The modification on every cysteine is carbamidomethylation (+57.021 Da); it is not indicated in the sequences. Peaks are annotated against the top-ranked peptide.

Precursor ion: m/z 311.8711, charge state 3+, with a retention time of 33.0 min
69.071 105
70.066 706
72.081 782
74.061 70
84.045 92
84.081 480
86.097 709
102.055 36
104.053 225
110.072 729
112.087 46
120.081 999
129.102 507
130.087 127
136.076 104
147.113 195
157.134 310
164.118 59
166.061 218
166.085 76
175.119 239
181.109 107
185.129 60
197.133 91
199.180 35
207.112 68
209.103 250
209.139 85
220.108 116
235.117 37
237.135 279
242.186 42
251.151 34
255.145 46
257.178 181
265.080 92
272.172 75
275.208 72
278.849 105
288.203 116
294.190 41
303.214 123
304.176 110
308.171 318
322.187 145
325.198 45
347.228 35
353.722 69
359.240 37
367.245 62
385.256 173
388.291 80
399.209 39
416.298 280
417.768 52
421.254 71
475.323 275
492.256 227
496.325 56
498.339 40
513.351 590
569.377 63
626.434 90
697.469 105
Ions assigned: y1 +K (147.113), y1 2+ (74.061), y2 +R (303.214), y3 +L (416.298), y4 +P (513.351), y4 2+ (257.178), y5 +L (626.434), y6 +A (697.469), b2 +HV (237.135), b3 +A (308.171), b4 +L (421.254), y1-H2O (129.102), y1-NH3 (130.087), y4-NH3 (496.325), a2 (209.139), int AL-CO (157.134), int AL (185.129), int PLR (367.245), Imm-P (70.066), Imm-V (72.081), Imm-K-NH3 (84.081), Imm-L/I (86.097), Imm-H (110.072), Imm-R-NH3 (112.087)
Suggested sequence: HVALPLRK (70%); or HVAPLLRK (5%)
Two adjacent residues could be the other way round.
Measured neutral mass: 932.591 Da

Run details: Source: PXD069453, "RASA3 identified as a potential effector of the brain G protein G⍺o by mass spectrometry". The biological material was derived from Mus musculus. Sample conditions: material: whole brain lysate immunoprecipitate; treatment: anti-Gαo IP, GDP; dose: 100 µM nucleotide; extract: gel plug in-gel tryptic digest. Protease: trypsin. Data acquired on Q Exactive Plus.